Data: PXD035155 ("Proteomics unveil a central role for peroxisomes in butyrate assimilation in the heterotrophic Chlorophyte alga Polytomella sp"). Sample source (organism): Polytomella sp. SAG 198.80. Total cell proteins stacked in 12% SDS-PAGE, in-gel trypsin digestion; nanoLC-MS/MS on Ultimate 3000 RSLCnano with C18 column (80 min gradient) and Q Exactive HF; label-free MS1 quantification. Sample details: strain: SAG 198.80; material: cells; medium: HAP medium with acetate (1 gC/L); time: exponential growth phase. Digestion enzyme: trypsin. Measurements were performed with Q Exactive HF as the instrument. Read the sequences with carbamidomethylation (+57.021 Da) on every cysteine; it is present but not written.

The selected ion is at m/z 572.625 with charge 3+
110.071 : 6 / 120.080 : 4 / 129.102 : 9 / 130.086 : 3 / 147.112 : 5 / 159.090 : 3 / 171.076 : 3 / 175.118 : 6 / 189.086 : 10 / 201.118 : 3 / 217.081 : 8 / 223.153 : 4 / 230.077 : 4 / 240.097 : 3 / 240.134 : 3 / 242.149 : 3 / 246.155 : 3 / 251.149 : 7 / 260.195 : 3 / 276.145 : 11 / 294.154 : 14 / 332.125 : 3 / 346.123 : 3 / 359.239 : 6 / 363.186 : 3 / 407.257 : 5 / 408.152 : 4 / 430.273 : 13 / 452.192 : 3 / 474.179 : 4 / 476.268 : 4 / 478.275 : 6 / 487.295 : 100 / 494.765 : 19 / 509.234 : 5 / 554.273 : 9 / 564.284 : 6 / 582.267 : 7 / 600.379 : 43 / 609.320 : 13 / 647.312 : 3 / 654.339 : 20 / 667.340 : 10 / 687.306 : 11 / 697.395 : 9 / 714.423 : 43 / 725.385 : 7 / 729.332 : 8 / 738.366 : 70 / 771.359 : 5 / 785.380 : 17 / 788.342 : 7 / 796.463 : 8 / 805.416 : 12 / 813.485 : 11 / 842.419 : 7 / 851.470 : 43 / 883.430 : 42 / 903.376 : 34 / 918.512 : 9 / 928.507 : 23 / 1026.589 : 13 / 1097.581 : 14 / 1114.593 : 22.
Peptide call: SEEQKWDVNLGALAR [confident, 99%]
Chemical formula: C74H118N22O25; Calculated mass: 1714.8638 Da; Share of listed intensity explained: 46%; Bond coverage: 13 of 14; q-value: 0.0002; From protein: phosphogluconate dehydrogenase (NADP(+)-dependent, decarboxylating) (PPAR00522_LOCUS3815, A0A6U0UI60); Protein positions: 50-64; Measured neutral mass: 1714.853 Da; Order not shown by the fragments: S1-E2
Explained peaks: 159.090: imm. W, 175.118: y1, 189.086: a2, 217.081: b2, 242.149: internal LGA, 246.155: y2, 346.123: b3, 359.239: y3, 430.273: y4, 452.192: b7^2, 474.179: b4, 487.295: y5, 600.379: y6, 697.395: y7-NH3, 714.423: y7, 788.342: b6, 796.463: y8-NH3, 813.485: y8, 903.376: b7, 928.507: y9, 1097.581: y10-NH3, 1114.593: y10